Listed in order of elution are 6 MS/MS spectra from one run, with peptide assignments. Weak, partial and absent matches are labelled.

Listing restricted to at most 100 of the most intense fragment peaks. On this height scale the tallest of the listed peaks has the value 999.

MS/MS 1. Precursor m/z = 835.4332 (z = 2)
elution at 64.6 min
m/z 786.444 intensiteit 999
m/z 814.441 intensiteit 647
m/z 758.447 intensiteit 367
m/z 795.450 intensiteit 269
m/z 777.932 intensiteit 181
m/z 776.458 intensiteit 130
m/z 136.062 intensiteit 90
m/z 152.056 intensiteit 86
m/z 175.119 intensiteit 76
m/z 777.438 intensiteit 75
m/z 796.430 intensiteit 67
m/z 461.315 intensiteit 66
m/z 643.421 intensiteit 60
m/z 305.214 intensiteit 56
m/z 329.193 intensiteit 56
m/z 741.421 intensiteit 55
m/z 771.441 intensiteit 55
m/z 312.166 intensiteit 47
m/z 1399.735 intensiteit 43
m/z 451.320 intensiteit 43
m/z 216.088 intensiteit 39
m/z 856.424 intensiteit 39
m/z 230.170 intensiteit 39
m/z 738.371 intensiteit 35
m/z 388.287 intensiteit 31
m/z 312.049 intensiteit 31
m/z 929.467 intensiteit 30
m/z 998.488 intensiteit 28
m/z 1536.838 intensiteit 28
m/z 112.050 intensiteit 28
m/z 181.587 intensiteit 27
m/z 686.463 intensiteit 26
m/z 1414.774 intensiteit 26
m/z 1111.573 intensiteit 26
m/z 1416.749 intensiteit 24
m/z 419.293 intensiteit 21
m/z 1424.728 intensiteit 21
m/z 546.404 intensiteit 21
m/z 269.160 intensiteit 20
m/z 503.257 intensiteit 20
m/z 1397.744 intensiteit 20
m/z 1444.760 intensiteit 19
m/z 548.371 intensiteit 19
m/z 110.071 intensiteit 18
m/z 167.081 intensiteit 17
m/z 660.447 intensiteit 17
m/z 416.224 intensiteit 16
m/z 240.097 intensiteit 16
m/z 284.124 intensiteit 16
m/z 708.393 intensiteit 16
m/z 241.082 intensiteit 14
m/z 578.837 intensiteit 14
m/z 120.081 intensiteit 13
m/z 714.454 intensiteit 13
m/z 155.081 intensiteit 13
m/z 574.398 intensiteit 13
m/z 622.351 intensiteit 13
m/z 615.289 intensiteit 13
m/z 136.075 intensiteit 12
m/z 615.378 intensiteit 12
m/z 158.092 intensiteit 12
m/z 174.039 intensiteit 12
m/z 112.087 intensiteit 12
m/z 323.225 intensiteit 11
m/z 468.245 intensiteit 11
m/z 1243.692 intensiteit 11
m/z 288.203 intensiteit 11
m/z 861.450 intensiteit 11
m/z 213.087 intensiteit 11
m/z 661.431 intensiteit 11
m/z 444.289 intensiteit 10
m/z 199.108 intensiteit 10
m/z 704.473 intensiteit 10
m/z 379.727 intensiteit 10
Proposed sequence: [TMTpro]-RIS[Phospho]DPLTSSPGR
Match confidence: 0.99
Annotation: 112.087 (Imm-R-NH3), 155.081 (PG internal), 158.092 (y1-NH3), 175.119 (y1), 213.087 (DP internal), 305.214 (whole tag), 312.166 (y3-NH3), 329.193 (y3), 416.224 (y4), 461.315 (b1), 503.257 (y5), 546.404 (a2), 574.398 (b2), 578.837 (b8-H3PO4++), 622.351 (b9-H3PO4++), 643.421 (b3-H3PO4), 758.447 (b4-H3PO4), 786.444 (precursor-H3PO4++), 796.430 (y8-H2O), 814.441 (y8), 856.424 (b4), 929.467 (y9), 998.488 (y10-H3PO4), 1111.573 (y11-H3PO4), 1243.692 (b9-H3PO4)

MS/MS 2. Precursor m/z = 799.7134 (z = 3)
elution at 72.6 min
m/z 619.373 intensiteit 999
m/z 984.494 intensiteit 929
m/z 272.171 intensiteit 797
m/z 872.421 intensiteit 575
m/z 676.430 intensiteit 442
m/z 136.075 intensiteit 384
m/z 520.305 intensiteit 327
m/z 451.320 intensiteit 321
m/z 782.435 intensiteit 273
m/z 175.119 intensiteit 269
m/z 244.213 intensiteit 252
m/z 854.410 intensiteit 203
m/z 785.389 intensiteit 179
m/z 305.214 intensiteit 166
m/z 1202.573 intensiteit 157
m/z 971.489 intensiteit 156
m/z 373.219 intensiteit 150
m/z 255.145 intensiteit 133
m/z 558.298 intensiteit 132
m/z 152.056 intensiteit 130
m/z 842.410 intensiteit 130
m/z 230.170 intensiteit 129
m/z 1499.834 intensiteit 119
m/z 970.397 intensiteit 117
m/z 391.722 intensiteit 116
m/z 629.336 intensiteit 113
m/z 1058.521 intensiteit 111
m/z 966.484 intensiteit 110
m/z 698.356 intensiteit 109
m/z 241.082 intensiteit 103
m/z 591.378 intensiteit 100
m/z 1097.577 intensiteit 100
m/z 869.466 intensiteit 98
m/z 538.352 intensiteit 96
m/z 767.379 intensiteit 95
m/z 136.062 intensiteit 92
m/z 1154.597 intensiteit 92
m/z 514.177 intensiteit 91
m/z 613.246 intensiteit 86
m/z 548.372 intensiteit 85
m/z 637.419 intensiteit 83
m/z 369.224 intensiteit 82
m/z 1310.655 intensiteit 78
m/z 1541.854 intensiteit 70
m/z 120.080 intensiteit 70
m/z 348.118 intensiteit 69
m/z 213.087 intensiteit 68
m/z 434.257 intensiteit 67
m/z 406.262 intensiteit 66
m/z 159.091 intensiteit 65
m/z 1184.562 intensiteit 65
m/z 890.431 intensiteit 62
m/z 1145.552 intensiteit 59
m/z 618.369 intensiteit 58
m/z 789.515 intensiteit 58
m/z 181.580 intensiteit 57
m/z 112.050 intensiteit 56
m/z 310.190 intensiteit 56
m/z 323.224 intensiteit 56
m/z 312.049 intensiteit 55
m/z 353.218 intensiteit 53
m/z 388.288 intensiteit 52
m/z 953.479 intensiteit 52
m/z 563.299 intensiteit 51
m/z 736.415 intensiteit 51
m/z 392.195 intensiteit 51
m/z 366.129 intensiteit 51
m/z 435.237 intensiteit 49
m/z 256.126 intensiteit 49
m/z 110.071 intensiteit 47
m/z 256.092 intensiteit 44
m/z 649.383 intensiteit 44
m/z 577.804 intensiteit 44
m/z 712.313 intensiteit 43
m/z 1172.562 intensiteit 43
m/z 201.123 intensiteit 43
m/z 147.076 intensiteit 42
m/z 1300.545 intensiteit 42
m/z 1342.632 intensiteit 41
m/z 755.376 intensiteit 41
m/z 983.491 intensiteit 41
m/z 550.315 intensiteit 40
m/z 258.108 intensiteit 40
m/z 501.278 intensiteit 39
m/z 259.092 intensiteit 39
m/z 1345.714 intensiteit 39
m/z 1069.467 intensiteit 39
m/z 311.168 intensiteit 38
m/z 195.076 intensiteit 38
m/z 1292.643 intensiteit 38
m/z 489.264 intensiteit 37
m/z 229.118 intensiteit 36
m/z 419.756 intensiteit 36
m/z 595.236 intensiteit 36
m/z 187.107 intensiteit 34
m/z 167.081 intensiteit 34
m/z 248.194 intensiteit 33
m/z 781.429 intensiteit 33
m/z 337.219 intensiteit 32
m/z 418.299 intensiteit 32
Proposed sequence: [TMTpro]-TNVYSDLGSSVSSS[Phospho]AGQTPR
Match confidence: 0.90
Runners-up: [TMTpro]-TNVYSDLGSSVSS[Phospho]SAGQTPR (confidence 0.05)
Annotation (top candidate): 136.075 (Imm-Y), 175.119 (y1), 187.107 (SV internal), 201.123 (DL-CO internal), 229.118 (DL internal), 255.145 (y2-NH3), 272.171 (y2), 305.214 (whole tag), 348.118 (YSD-H2O internal), 366.129 (YSD internal), 373.219 (y3), 406.262 (b1), 501.278 (y4), 520.305 (b2), 558.298 (y5), 591.378 (a3), 619.373 (b3), 629.336 (y6), 698.356 (y7-H3PO4), 782.435 (b4), 785.389 (y8-H3PO4), 869.466 (b5), 872.421 (y9-H3PO4), 890.431 (y18-H3PO4++), 966.484 (b6-H2O), 970.397 (y9), 971.489 (y10-H3PO4), 984.494 (b6), 1058.521 (y11-H3PO4), 1069.467 (y10), 1097.577 (b7), 1145.552 (y12-H3PO4), 1154.597 (b8), 1202.573 (y13-H3PO4), 1300.545 (y13), 1310.655 (b10-H2O)

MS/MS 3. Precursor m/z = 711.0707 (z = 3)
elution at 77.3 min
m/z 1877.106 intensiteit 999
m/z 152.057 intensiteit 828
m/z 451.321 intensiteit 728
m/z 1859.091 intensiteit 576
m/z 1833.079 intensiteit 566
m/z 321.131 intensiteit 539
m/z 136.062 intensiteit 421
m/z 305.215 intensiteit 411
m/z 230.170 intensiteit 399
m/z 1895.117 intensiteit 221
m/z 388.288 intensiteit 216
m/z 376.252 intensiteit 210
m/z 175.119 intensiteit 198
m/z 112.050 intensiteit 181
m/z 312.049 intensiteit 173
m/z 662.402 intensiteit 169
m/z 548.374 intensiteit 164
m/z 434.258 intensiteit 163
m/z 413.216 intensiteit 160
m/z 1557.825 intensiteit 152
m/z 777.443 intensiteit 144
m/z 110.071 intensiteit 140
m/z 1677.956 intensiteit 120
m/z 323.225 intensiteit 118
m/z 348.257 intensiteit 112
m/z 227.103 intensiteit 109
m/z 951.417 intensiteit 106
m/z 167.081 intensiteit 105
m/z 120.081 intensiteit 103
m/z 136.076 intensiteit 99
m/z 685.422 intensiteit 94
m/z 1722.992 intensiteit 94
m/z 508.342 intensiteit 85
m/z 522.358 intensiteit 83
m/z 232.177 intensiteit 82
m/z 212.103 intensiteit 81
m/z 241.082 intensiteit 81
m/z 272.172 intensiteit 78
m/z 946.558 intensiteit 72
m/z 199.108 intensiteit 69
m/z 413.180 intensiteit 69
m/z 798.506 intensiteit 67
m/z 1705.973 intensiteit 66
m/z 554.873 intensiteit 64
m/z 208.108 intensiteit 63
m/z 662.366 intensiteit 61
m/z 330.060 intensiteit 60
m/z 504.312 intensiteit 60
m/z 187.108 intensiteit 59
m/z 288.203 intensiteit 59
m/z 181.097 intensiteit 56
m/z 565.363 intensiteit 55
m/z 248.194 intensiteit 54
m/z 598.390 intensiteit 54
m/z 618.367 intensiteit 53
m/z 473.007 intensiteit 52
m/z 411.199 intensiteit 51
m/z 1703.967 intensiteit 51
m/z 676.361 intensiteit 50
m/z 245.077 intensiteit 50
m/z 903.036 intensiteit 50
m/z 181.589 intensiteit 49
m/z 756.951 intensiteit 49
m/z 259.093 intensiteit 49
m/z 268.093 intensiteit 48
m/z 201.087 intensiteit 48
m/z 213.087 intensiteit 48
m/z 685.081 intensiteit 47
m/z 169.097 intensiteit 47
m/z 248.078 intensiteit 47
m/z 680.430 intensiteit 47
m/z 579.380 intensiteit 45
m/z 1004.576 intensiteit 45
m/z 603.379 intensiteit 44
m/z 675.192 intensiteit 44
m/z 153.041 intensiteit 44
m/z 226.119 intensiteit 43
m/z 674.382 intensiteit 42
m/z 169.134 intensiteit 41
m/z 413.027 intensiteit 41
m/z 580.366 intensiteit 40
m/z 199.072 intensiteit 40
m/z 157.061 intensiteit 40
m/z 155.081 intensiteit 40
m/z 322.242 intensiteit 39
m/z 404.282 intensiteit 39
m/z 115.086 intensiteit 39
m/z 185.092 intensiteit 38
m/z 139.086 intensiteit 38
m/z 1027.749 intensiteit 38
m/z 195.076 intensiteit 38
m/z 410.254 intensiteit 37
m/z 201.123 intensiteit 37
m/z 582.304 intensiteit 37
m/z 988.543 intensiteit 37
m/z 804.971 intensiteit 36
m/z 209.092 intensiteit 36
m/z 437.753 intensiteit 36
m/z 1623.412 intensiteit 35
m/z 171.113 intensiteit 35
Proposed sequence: [TMTpro]-AQTS[Phospho]K[TMTpro]ELSFK[TMTpro]
Match confidence: 0.50
Runners-up: [TMTpro]-AQT[Phospho]SK[TMTpro]ELSFK[TMTpro] (confidence 0.40)
Annotation (top candidate): 120.081 (Imm-F), 305.215 (whole tag), 348.257 (a1), 376.252 (b1), 451.321 (y1), 504.312 (b2), 598.390 (y2), 618.367 (b6-H3PO4++), 674.382 (b4-H3PO4), 680.430 (y6++), 685.422 (y3), 798.506 (y4)

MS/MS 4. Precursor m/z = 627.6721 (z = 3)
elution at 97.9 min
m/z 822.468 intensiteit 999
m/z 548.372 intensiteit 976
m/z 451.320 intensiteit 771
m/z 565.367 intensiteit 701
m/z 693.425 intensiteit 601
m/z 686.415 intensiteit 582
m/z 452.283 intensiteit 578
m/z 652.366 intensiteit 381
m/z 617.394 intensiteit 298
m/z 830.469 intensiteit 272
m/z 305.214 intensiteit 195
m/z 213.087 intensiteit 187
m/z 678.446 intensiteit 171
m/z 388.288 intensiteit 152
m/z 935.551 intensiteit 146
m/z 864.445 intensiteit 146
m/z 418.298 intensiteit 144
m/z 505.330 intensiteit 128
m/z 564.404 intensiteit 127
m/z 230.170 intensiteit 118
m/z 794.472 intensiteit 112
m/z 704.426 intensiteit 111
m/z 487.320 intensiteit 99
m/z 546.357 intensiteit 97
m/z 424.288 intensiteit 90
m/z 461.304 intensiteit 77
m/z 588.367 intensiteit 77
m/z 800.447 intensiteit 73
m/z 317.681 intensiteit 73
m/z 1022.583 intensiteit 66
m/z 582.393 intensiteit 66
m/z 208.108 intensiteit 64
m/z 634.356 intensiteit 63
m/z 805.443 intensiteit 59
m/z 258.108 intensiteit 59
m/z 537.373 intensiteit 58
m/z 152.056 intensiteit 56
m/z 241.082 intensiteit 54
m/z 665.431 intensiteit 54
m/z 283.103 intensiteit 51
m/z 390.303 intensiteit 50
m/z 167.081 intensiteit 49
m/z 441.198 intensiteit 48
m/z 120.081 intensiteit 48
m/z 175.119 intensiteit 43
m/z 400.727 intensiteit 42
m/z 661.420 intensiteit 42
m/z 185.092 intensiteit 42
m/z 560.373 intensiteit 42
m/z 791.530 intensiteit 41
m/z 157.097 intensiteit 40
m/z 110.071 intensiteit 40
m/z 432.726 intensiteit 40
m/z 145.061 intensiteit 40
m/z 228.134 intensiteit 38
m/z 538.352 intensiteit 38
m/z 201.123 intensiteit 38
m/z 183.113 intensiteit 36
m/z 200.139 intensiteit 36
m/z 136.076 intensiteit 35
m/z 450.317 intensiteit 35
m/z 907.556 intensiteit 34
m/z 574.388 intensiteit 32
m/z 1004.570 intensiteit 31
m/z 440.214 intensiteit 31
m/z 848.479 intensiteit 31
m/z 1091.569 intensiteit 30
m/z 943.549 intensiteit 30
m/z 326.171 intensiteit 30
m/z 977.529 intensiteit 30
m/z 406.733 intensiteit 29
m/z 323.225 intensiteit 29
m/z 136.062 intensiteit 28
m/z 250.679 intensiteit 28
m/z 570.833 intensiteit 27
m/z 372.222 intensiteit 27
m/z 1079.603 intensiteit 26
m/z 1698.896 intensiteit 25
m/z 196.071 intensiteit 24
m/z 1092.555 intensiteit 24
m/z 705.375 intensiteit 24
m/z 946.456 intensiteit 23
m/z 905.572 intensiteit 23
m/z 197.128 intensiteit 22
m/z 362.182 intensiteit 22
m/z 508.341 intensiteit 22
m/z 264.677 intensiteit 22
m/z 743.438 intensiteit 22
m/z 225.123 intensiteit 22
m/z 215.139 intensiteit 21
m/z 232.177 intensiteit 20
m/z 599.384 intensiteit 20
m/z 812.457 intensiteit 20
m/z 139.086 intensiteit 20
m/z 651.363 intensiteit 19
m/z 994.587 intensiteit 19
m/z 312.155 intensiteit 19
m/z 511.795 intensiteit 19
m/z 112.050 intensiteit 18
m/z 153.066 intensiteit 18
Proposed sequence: [TMTpro]-FIQELSGSS[Phospho]PK[TMTpro]
Match confidence: 0.95
Runners-up: [TMTpro]-FIQELSGS[Phospho]SPK[TMTpro] (confidence 0.05)
Annotation (top candidate): 120.081 (Imm-F), 145.061 (SG internal), 183.113 (LS-H2O internal), 201.123 (LS internal), 258.108 (QE internal), 305.214 (whole tag), 424.288 (a1), 451.320 (y1), 452.283 (b1), 537.373 (a2), 548.372 (y2), 565.367 (b2), 617.394 (y3-H3PO4), 665.431 (a3), 693.425 (b3), 704.426 (y4-H3PO4), 794.472 (a4), 805.443 (b4-NH3), 822.468 (b4), 848.479 (y6-H3PO4), 907.556 (a5), 935.551 (b5), 946.456 (y6), 994.587 (a6), 1004.570 (b6-H2O), 1022.583 (b6), 1079.603 (b7)

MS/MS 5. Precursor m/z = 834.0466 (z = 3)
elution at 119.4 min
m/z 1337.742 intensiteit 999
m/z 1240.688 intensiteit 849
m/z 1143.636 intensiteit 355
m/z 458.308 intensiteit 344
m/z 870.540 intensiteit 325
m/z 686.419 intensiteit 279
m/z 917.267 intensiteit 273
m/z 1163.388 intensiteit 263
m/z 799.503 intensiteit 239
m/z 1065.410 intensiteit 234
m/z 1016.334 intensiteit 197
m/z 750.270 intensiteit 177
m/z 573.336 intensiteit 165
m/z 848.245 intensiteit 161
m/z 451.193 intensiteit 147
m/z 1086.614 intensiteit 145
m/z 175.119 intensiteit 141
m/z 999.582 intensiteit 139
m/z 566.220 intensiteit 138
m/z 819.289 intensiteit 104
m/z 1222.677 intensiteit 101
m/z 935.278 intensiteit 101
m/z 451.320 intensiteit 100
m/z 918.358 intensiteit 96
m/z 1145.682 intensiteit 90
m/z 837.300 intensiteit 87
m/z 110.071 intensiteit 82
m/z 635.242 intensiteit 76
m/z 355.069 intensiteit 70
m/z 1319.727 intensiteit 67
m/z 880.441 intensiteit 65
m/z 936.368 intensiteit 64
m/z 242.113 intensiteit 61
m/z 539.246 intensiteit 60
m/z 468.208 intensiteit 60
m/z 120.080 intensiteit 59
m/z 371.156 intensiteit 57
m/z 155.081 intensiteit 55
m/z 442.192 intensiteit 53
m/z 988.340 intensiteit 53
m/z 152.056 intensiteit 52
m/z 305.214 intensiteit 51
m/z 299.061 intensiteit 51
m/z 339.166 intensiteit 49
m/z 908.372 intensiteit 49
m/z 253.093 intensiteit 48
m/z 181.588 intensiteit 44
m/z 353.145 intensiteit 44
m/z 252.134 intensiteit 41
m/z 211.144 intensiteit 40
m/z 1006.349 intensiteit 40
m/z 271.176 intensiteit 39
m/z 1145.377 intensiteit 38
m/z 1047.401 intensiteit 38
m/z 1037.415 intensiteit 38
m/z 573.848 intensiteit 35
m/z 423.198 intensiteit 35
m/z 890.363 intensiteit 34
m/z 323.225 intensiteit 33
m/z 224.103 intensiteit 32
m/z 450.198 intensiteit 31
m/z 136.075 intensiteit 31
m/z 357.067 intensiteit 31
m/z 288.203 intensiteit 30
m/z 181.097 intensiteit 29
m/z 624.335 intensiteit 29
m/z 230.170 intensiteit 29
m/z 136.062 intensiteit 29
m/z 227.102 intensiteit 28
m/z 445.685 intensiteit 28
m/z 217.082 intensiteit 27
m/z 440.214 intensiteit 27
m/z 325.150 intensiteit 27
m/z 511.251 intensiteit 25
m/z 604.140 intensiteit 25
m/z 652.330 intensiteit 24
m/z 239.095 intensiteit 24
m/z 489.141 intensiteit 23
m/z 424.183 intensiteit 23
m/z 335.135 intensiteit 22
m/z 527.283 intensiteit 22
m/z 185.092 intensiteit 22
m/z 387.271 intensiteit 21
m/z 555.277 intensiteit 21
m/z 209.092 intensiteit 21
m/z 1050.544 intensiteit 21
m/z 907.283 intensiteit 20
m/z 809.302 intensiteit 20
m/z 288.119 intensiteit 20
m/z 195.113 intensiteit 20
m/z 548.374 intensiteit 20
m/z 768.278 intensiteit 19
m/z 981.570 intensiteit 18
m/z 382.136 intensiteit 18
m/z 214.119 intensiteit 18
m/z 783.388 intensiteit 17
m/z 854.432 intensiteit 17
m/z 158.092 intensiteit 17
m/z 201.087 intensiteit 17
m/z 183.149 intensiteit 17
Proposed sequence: [Acetyl]-AAEHDS[Phospho]DSVEPPGSEALLDAVLR
Match confidence: 0.98
Annotation: 110.071 (Imm-H), 155.081 (PG internal), 158.092 (y1-NH3), 175.119 (y1), 185.092 (b2), 195.113 (PP internal), 201.087 (AE internal), 209.092 (EP-H2O internal), 217.082 (SE internal), 224.103 (PGS-H2O internal), 227.102 (EP internal), 242.113 (PGS internal), 252.134 (PPG internal), 253.093 (HD internal), 271.176 (y2-NH3), 288.119 (SEA internal), 288.203 (y2), 339.166 (PPGS internal), 371.156 (PGSE internal), 382.136 (EHD internal), 387.271 (y3), 423.198 (a4), 442.192 (PGSEA internal), 451.193 (b4), 458.308 (y4), 468.208 (PPGSE internal), 539.246 (PPGSEA internal), 555.277 (PGSEAL internal), 566.220 (b5), 573.336 (y5), 635.242 (b6-H3PO4), 686.419 (y6), 750.270 (b7-H3PO4), 799.503 (y7), 837.300 (b8-H3PO4), 848.245 (b7), 870.540 (y8), 907.283 (a8), 917.267 (b8-H2O), 935.278 (b8), 936.368 (b9-H3PO4), 981.570 (y9-H2O), 999.582 (y9), 1016.334 (b9-H2O), 1065.410 (b10-H3PO4), 1086.614 (y10), 1143.636 (y11), 1145.377 (b10-H2O), 1163.388 (b10), 1222.677 (y12-H2O), 1240.688 (y12), 1319.727 (y13-H2O), 1337.742 (y13)

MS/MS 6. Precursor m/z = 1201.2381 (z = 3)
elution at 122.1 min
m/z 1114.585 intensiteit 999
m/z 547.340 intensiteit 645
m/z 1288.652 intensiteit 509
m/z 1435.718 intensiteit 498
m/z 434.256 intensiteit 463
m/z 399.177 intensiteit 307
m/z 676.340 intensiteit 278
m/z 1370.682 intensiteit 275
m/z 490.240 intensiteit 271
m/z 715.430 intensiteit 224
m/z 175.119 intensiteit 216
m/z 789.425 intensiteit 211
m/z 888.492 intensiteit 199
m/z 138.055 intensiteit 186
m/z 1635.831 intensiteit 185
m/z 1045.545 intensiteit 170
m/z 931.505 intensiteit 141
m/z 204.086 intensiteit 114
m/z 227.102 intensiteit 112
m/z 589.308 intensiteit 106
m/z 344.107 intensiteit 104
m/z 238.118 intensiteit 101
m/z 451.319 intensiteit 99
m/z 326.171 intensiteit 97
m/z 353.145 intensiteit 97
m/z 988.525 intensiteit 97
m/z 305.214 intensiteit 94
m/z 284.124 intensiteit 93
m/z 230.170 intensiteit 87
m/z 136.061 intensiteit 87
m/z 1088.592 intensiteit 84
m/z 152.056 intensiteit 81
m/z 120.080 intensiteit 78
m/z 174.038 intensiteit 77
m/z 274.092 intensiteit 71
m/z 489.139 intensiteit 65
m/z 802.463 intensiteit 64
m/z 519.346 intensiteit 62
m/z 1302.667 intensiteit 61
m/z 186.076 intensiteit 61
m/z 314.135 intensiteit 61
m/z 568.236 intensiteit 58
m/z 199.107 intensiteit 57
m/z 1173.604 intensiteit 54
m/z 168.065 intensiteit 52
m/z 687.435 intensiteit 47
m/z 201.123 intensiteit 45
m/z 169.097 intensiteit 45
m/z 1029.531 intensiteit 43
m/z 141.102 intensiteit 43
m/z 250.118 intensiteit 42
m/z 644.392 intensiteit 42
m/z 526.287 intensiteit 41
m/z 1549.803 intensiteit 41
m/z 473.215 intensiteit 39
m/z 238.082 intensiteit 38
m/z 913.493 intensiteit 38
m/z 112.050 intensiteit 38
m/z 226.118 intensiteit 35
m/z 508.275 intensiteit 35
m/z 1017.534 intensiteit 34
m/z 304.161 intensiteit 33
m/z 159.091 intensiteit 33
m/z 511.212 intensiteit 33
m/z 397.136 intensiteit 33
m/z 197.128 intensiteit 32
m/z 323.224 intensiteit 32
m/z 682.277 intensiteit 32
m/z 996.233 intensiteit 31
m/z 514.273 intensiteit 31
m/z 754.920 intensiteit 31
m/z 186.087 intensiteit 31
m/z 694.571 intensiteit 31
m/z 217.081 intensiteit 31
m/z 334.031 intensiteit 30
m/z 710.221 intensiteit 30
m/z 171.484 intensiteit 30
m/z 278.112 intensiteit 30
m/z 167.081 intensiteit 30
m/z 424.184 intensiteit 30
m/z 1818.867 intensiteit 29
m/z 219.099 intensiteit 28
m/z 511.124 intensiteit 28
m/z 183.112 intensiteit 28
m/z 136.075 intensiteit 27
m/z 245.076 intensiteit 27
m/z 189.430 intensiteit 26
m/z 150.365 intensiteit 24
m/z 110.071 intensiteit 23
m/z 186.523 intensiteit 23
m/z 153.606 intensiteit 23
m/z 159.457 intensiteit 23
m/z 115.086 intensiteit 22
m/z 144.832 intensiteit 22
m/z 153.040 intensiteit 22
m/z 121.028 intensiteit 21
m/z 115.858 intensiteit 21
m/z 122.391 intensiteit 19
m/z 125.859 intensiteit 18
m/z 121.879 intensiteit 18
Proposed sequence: [TMTpro]-ELPASEGGAGQS[Phospho]PADSGASLFSSPEVLSVWER
Match confidence: 0.85
Runners-up: [TMTpro]-ELPASEGGAGQSPADS[Phospho]GASLFSSPEVLSVWER (confidence 0.15)
Annotation (top candidate): 120.080 (Imm-F), 141.102 (PA-CO internal), 159.091 (Imm-W), 169.097 (PA internal), 175.119 (y1), 183.112 (SL-H2O internal), 186.087 (GQ internal), 199.107 (PE-CO internal), 201.123 (SL internal), 217.081 (SE internal), 227.102 (PE internal), 284.124 (PAD internal), 304.161 (y2), 305.214 (whole tag), 314.135 (SPE internal), 326.171 (PEV internal), 434.256 (b1), 473.215 (y3-NH3), 490.240 (y3), 519.346 (a2), 526.287 (PEVLS internal), 547.340 (b2), 589.308 (y4), 644.392 (b3), 676.340 (y5), 687.435 (a4), 715.430 (b4), 789.425 (y6), 802.463 (b5), 888.492 (y7), 913.493 (b6-H2O), 931.505 (b6), 988.525 (b7), 1017.534 (y8), 1045.545 (b8), 1114.585 (y9), 1173.604 (b10), 1288.652 (y11), 1370.682 (b12-H3PO4), 1435.718 (y12), 1635.831 (y14)

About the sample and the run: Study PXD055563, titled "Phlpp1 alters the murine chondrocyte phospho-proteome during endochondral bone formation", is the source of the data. Sample source (organism): Mus musculus. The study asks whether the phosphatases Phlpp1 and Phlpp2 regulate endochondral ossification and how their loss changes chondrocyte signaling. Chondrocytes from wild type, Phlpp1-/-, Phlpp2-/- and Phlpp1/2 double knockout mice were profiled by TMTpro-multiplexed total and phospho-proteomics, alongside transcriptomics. The sample: material: chondrocytes; extract: phosphopeptide enriched (Fe-NTA); fraction: 06. Digestion enzyme: trypsin. Mass spectrometer: Orbitrap Fusion Lumos.